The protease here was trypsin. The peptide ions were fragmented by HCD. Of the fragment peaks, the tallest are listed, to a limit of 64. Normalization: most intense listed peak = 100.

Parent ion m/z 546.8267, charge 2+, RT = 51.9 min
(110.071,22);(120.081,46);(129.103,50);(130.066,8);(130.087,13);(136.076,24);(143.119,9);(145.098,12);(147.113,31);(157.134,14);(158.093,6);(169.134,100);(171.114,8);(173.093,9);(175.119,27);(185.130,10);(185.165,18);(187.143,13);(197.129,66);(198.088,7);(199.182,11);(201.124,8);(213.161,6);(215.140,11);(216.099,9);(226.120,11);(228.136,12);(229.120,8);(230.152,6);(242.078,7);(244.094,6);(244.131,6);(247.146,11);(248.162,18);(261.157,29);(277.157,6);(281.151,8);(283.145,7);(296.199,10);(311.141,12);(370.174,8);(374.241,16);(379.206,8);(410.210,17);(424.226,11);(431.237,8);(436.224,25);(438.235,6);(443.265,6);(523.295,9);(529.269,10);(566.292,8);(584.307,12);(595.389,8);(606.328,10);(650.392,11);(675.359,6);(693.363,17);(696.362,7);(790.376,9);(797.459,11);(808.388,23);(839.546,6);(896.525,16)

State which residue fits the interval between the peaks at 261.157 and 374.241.
The match is leucine or isoleucine (L/I): gap 113.084, residue mass 113.084.

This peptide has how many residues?
A total of 9 residues.

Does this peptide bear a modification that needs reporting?
No, nothing to report.

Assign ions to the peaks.
- 120.08: immonium F
- 129.10: y1-18
- 130.09: y1-17
- 136.08: immonium Y
- 147.11: y1
- 169.13: a2
- 197.13: b2
- 228.14: internal-LN
- 244.13: y2-17
- 247.15: internal-VF
- 261.16: y2
- 277.16: internal-YL
- 283.15: internal-FY-28
- 296.20: b3
- 311.14: internal-FY
- 374.24: y3
- 410.21: internal-VFY
- 424.23: internal-FYL
- 443.27: b4
- 523.30: internal-VFYL
- 606.33: b5
- 650.39: y5
- 797.46: y6
- 896.53: y7

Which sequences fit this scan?
PVVFYLLNK
Confidence: secure

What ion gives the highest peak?
That peak, m/z 169.134, is a2: the first 2 residues (PV), charge 1+, minus CO.

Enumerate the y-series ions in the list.
y1, y2, y3, y5, y6 and y7.